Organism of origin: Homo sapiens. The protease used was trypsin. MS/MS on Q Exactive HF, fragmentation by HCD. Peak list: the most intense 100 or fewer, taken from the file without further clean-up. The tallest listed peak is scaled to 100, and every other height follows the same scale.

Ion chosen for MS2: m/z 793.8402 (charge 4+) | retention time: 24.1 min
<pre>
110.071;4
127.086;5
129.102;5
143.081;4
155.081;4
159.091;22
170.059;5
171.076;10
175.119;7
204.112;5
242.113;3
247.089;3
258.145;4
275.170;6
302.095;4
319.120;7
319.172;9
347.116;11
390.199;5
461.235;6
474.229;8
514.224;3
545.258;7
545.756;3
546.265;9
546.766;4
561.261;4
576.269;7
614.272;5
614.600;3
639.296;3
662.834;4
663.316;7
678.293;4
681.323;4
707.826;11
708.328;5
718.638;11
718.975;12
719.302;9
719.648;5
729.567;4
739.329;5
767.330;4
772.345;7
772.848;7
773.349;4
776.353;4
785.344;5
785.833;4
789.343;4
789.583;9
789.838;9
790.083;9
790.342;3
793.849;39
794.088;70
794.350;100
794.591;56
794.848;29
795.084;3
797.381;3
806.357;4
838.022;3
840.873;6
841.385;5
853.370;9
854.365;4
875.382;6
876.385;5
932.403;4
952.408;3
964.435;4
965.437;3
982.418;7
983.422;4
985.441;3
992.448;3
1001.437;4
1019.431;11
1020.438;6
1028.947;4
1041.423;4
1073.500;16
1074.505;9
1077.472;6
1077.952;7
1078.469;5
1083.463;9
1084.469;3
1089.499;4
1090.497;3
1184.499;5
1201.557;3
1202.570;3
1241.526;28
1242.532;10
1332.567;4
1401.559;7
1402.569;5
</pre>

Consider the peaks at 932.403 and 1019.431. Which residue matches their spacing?
The gap amounts to 87.028; the matching residue is serine (S) at residue mass 87.032.

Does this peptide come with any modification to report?
Yes, it has carbamidomethylation on C5, carbamidomethylation on C13 and carbamidomethylation on C19.

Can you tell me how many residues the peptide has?
It contains 27 residues.

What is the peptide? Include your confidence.
AQRFC[Carbamidomethyl]PDGSPSEC[Carbamidomethyl]HEHADC[Carbamidomethyl]VLERDGSR, 99%

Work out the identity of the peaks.
110.071 immonium H, 175.119 y1, 242.113 internal GSP, 319.172 y3, 546.265 y9(2+), 546.766 y9(2+) 13C, 561.261 internal RFC[Carbamidomethyl]P, 614.272 y15(3+), 639.296 y11(2+), 663.316 b5, 707.826 y12(2+), 708.328 y12(2+) 13C, 718.638 y18(3+), 718.975 y18(3+) 13C, 772.345 y13(2+), 772.848 y13(2+) 13C, 773.349 y13(2+) 13C2, 789.343 precursor-18(4+), 789.583 precursor-17(4+), 789.838 precursor-17(4+) 13C, 790.083 precursor-17(4+) 13C2, 840.873 y14(2+), 875.382 b7, 876.385 b7 13C, 932.403 b8, 1001.437 b9-18, 1019.431 b9, 1020.438 b9 13C, 1028.947 y17(2+), 1041.423 b18(2+), 1073.500 y9-18, 1074.505 y9-18 13C, 1077.472 y18(2+), 1332.567 b12